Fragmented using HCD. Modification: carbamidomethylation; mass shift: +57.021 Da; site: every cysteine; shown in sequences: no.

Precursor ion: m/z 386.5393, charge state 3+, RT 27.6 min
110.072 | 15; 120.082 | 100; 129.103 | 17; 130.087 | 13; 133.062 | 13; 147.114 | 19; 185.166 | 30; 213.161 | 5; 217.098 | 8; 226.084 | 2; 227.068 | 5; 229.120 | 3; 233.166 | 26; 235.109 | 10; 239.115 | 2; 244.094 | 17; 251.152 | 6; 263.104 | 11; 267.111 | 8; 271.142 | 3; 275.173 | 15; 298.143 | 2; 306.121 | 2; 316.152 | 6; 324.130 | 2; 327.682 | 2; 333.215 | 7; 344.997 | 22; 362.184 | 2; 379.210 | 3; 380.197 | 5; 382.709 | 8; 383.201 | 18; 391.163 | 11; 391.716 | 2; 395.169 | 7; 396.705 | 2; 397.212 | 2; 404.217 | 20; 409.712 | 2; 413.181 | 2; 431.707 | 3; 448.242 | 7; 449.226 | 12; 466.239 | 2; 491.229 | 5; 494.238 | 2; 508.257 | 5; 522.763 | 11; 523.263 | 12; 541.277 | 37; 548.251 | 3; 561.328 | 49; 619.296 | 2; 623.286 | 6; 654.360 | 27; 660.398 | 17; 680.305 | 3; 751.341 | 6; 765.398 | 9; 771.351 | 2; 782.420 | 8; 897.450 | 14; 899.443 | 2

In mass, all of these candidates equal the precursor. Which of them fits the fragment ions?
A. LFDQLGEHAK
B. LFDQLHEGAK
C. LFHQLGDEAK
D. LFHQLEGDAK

Option B. Matched b and y ions by option: 10 for A, 12 for B, 4 for C and 4 for D.

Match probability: 0.99
Peak annotations:
120.082	F immonium
541.277	y5
654.360	y6
233.166	a2
404.217	y4
147.114	y1
383.201	y7-NH3^2
244.094	int. DQ
129.103	y1-H2O
110.072	H immonium
275.173	y3
897.450	y8
130.087	y1-NH3
523.263	y5-H2O
449.226	y8^2
391.163	int. FDQ
263.104	int. FD
522.763	y9^2
235.109	int. FD-CO
765.398	y7-NH3
382.709	y7-H2O^2
782.420	y7
267.111	int. HE
395.169	int. HEGA
251.152	int. LH
508.257	int. QLHE
380.197	int. LHE
271.142	y5^2
379.210	int. QLH
494.238	int. DQLH
362.184	int. LHE-H2O
327.682	y6^2
306.121	int. HEG-H2O
391.716	y7^2
324.130	int. HEG
239.115	int. HE-CO